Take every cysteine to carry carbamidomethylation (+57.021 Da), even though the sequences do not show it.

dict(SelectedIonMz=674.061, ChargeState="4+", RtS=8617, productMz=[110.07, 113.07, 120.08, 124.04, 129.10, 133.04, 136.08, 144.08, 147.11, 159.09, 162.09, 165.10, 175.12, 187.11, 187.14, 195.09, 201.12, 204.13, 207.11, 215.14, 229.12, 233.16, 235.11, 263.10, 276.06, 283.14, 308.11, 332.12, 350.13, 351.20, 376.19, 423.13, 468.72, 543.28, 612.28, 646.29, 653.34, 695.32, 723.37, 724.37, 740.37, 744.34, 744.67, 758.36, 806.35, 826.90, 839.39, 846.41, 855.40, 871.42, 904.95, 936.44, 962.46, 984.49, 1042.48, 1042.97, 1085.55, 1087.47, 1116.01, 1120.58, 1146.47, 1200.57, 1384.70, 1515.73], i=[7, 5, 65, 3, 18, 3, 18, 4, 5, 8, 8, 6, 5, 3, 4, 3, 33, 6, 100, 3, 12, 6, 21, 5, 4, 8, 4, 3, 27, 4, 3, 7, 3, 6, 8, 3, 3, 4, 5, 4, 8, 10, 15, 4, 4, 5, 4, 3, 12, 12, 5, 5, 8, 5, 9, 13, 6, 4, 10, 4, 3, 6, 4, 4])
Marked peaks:
207.11 → a2+
120.08 → imm. F
201.12 → internal DI-CO
350.13 → b3+
235.11 → b2+
129.10 → y1-H2O+
744.67 → y19+++ iso1
1042.97 → y18++ iso1
855.40 → y15++
229.12 → internal DI
871.42 → y7+
1116.01 → y19++
744.34 → y19+++
1042.48 → y18++
612.28 → y5+
740.37 → y6+
962.46 → y17++
423.13 → internal FCD
110.07 → imm. H
543.28 → y9++
204.13 → y2+
1200.57 → y10+
1085.55 → y9+
904.95 → y16++
984.49 → y8+
263.10 → internal FD
826.90 → y14++
147.11 → y1+
351.20 → y3+
695.32 → y18+++
308.11 → internal FC
1384.70 → y12+
187.14 → internal TL-CO
276.06 → internal CD
758.36 → y13++
1515.73 → y13+
376.19 → internal FDI
195.09 → internal GH
332.12 → b3-H2O+
133.04 → imm. C(cam)
215.14 → internal TL
846.41 → y15-H2O++
187.11 → y2-NH3+
Peptide: SFDIFCDVGHMALDTLMKCTFGK
Reliability: 0.99
PTMs: only the fixed ones | Theoretical neutral mass: 2692.2158 Da | Intensity explained: 82% | Bond coverage: 19 of 22 | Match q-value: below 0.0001 | From protein: Cytochrome P450 4B1 (Cyp4b1, Q64462) | Residues: 177-199 | Taxon: Mus musculus | Neutral mass: 2692.215 Da | Order taken from the database: S1-F2, A12-L13, C19-T20

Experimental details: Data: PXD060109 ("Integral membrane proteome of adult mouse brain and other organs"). The analysed material came from Mus musculus. Sample conditions: genotype: wild type; material: kidney; extract: integral membrane fraction (carbonate-extracted); time: adult. Proteolysis was carried out with trypsin.